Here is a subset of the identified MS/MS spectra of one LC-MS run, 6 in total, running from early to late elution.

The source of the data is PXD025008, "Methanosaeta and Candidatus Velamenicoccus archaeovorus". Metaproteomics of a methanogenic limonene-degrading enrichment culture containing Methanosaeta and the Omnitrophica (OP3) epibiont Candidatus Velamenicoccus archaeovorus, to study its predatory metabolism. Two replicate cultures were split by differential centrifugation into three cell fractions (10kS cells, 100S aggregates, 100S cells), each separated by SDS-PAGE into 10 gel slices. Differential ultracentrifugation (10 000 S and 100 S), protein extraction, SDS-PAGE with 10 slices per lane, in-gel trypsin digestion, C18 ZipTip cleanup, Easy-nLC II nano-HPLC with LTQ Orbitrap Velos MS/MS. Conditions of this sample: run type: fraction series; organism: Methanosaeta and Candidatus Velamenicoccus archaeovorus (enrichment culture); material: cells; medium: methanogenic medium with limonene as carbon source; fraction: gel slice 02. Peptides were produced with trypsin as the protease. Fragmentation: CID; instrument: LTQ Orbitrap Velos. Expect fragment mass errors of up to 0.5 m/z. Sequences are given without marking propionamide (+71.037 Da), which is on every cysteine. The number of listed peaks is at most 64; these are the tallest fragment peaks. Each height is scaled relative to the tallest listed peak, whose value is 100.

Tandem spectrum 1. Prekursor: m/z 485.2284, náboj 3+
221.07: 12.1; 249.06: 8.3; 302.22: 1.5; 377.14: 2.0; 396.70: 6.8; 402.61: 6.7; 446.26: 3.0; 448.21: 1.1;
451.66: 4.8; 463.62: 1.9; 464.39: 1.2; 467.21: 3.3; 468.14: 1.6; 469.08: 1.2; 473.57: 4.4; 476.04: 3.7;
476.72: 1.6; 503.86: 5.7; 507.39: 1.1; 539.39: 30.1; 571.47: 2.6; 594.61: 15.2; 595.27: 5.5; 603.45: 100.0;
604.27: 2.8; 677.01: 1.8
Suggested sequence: TFQADEM[Oxidation]AGSKPR
Chance of being right: 0.90
Other contenders: none found
Matched peaks: y8²⁺ (446.26); y9²⁺ +D (503.86); y10²⁺ +A (539.39); y11²⁺ +Q (603.45); y11³⁺ (402.61); y12³⁺ +F (451.66); b2 +TF (249.06); b3 +Q (377.14); a2 (221.07); y11-H2O²⁺ or y11-NH3²⁺ (594.61)

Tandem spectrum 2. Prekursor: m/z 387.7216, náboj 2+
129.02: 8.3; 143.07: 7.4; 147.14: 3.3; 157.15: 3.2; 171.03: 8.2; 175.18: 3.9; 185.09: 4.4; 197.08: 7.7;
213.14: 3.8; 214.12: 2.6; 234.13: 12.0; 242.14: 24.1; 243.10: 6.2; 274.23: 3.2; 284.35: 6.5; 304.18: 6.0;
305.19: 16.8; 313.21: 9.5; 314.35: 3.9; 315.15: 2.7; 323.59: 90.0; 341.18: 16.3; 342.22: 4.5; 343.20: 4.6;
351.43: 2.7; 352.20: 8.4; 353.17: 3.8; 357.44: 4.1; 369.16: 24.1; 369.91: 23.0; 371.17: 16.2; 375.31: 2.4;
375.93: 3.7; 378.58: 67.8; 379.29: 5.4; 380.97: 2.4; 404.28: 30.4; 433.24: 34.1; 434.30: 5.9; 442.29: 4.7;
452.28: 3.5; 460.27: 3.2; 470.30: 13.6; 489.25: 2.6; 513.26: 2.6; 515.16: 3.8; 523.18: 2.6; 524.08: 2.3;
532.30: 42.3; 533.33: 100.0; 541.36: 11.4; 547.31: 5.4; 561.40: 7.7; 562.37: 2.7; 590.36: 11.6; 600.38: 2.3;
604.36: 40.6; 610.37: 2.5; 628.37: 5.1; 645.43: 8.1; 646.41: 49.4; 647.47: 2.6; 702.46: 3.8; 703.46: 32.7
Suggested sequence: AGLEVASK
Chance of being right: 0.99
Other contenders: none found
Matched peaks: y1 +K (147.14); y2 +S (234.13); y3 +A (305.19); y4 +V (404.28); y5 +E (533.33); y6 +L (646.41); y6²⁺ (323.59); y7 +G (703.46); y7²⁺ (352.20); b2 +AG (129.02); b3 +L (242.14); b4 +E (371.17); b5 +V (470.30); b6 +A (541.36); b5-H2O (452.28); b7-H2O (610.37); a5 (442.29); a7 (600.38); parent-H2O²⁺ (378.58); y6 isotope (647.47)

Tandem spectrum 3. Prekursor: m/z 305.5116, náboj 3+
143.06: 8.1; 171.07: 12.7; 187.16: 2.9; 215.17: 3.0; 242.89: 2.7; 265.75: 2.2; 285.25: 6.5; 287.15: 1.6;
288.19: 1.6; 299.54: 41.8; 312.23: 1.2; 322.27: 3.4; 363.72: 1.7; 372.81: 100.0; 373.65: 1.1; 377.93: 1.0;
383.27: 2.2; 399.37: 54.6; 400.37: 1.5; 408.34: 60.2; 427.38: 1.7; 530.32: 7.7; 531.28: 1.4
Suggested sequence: VATIFAHR
Chance of being right: 0.99
Other contenders: none found
Matched peaks: y3 +AHR (383.27); y4 +F (530.32); y4²⁺ (265.75); y5²⁺ +I (322.27); y5³⁺ (215.17); y6²⁺ +T (372.81); y7²⁺ +A (408.34); b2 +VA (171.07); y7-H2O²⁺ (399.37); a2 (143.06); parent-H2O³⁺ (299.54); y4 isotope (531.28)

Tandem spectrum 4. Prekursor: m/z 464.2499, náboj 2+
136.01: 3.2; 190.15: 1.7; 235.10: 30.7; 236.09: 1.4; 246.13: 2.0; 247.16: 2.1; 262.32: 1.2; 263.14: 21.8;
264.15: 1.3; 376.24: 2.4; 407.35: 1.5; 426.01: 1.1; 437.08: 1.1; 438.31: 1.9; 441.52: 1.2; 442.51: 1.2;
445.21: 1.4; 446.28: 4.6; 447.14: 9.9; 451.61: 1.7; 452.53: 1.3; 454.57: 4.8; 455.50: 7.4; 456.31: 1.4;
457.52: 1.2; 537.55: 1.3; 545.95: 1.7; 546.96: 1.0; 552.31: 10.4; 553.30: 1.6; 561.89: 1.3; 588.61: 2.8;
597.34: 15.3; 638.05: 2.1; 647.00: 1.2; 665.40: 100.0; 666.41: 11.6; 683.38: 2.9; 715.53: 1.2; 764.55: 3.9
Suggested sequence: YVINYGAK
Chance of being right: 0.98
Other contenders: none found
Matched peaks: y5 (552.31); y6 +I (665.40); y7 +V (764.55); b2 +YV (263.14); b3 +I (376.24); a2 (235.10); parent-H2O²⁺ (455.50); y5 isotope (553.30); y6 isotope (666.41)

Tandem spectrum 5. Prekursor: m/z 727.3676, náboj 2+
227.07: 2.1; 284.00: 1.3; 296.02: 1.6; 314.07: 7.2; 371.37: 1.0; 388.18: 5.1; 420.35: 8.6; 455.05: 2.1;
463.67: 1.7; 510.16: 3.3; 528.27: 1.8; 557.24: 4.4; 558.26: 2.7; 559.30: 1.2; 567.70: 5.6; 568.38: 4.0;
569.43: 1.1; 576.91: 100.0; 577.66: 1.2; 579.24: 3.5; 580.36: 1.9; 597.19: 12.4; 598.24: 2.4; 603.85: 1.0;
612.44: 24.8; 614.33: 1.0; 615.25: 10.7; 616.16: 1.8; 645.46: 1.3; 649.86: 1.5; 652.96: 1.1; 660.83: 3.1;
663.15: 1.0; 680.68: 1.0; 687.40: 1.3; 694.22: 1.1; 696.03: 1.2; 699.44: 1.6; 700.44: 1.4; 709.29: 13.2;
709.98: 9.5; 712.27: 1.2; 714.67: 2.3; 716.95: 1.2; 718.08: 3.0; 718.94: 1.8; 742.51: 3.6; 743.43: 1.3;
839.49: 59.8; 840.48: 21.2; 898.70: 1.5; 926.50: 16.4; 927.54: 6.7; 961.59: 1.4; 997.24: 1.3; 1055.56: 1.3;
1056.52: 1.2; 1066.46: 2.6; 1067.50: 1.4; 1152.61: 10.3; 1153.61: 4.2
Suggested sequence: ETAPESPPSGINVR
Chance of being right: 0.99
Other contenders: none found
Matched peaks: y3 +NVR (388.18); y7 (742.51); y8 +P (839.49); y8²⁺ (420.35); y9 +S (926.50); y11 +PE (1152.61); y11²⁺ (576.91); y12²⁺ +A (612.44); b6 (615.25); b11 (1066.46); b5-H2O (510.16); b6-H2O (597.19); b6 isotope (616.16); y7 isotope (743.43); y8 isotope (840.48); y9 isotope (927.54); b11 isotope (1067.50); y11 isotope (1153.61)

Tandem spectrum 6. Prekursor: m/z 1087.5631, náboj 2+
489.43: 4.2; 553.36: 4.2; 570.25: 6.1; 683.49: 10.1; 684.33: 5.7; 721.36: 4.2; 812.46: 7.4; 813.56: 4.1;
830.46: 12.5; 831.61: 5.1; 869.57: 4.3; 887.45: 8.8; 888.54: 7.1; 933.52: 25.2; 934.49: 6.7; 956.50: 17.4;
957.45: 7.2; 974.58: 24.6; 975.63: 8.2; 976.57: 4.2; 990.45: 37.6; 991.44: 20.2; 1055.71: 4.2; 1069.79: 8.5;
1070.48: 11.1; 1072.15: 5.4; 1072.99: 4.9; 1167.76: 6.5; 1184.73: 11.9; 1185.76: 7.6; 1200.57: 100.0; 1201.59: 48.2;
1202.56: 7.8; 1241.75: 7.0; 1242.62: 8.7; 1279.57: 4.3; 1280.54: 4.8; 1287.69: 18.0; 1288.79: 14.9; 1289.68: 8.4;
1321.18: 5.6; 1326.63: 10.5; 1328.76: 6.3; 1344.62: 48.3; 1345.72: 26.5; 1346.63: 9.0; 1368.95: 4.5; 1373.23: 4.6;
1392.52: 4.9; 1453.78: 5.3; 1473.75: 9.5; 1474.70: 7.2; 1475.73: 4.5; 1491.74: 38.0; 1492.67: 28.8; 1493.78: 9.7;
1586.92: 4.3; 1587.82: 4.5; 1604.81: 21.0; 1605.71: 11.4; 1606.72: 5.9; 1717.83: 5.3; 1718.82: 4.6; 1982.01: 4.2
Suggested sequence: AGVTQIIFGSPLGPDMTNSIR
Chance of being right: 0.99
Other contenders: none found
Matched peaks: y4 (489.43); y6 +MT (721.36); y8 +PD (933.52); y9 +G (990.45); y11 +PL (1200.57); y12 +S (1287.69); y13 +G (1344.62); y14 +F (1491.74); y15 +I (1604.81); y16 +I (1717.83); b6 (570.25); b7 +I (683.49); b8 +F (830.46); b9 +G (887.45); b10 +S (974.58); b12 +PL (1184.73); b13 +G (1241.75); b15 +PD (1453.78); y13-H2O (1326.63); y14-H2O (1473.75); y15-H2O (1586.92); b6-NH3 (553.36); b8-H2O (812.46); b9-H2O (869.57); b10-H2O (956.50); b12-NH3 (1167.76); b20-H2O (1982.01); b7 isotope (684.33); b8 isotope (831.61); y8 isotope (934.49); b10 isotope (975.63); y9 isotope (991.44); b12 isotope (1185.76); y11 isotope (1201.59); y12 isotope (1288.79); y13 isotope (1345.72); y14 isotope (1492.67); y15 isotope (1605.71); y16 isotope (1718.82)